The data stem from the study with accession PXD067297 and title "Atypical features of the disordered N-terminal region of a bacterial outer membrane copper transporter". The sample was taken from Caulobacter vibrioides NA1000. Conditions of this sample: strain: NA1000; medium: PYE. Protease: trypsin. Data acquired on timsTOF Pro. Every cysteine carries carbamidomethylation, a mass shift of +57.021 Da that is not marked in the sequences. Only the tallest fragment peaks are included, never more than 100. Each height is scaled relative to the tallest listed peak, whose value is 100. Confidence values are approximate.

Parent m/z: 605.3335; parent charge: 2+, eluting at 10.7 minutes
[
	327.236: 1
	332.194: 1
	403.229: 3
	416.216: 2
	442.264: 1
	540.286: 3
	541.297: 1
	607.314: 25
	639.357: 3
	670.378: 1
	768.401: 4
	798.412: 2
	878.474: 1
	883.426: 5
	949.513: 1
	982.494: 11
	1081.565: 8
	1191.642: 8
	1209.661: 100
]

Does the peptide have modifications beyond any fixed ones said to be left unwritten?
The answer is no.

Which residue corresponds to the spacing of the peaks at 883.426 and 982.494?
gap=99.068; residue=valine (V); residue mass=99.068

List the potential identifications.
KVVDEVHAAGGK
Reliability: 0.99
Could also be: none in contention

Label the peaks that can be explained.
332.194 (y4), 403.229 (y5), 540.286 (y6), 639.357 (y7), 768.401 (y8), 883.426 (y9), 982.494 (y10), 1081.565 (y11), 327.236 (b3), 442.264 (b4), 670.378 (b6), 878.474 (b8), 949.513 (b9), 1209.661 (prec)